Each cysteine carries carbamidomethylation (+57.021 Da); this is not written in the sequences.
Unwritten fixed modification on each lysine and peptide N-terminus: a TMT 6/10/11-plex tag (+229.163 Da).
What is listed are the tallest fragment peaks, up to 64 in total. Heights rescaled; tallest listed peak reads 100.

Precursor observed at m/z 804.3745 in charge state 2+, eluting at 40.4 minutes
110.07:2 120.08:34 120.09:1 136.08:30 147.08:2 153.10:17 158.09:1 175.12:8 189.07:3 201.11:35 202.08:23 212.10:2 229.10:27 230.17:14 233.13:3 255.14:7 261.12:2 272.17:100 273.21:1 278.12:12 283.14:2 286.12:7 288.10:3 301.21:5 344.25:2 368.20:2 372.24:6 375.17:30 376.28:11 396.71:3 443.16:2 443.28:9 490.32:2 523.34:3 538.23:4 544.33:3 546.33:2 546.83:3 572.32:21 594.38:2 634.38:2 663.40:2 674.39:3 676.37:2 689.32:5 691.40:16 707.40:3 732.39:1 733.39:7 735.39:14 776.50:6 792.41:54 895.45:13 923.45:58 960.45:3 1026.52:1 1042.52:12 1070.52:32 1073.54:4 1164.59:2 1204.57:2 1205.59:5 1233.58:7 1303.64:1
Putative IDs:
  AAAEYGMFYPMGA | 0.99
PTMs: only the fixed ones | Formula: C71[13C]4H107N14[15N]O20S2 | Precursor mass error: -1.1 ppm | Intensity explained: 64% | Backbone bonds with an ion: 11 of 12 | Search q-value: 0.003 | Termini: one end was not made by the enzyme
Ion assignments:
110.07 2 ?
120.08 34 imm(F)
120.09 1 ?
136.08 30 imm(Y)
147.08 2 y2
153.10 17 ?
158.09 1 ?
175.12 8 ?
189.07 3 int(GM)
201.11 35 int(PM-CO)
202.08 23 ?
212.10 2 ?
229.10 27 int(PM)
230.17 14 cleaved tag
233.13 3 int(YP-CO)
255.14 7 ?
261.12 2 int(YP)
272.17 100 ?
273.21 1 a1
278.12 12 y3
283.14 2 ?
286.12 7 int(PMG)
288.10 3 ?
301.21 5 b1
344.25 2 a2
368.20 2 ?
372.24 6 b2
375.17 30 y4
376.28 11 ?
396.71 3 ?
443.16 2 ?
443.28 9 b3
490.32 2 ?
523.34 3 ?
538.23 4 y5
544.33 3 a4
546.33 2 ?
546.83 3 ?
572.32 21 b4
594.38 2 ?
634.38 2 ?
663.40 2 ?
674.39 3 ?
676.37 2 ?
689.32 5 ?
691.40 16 ?
707.40 3 a5
732.39 1 ?
733.39 7 ?
735.39 14 b5
776.50 6 ?
792.41 54 b6
895.45 13 a7
923.45 58 b7
960.45 3 ?
1026.52 1 ?
1042.52 12 a8
1070.52 32 b8
1073.54 4 ?
1164.59 2 ?
1204.57 2 ?
1205.59 5 a9
1233.58 7 b9
1303.64 1 ?

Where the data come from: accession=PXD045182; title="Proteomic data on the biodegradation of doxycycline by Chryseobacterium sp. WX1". Taxon: Chryseobacterium sp. P567. Sample details: strain: WX1; material: cells; time: 24 h; medium: doxycycline degradation medium. Proteolysis was carried out with trypsin. Spectra were recorded on Orbitrap Exploris 480 using HCD fragmentation.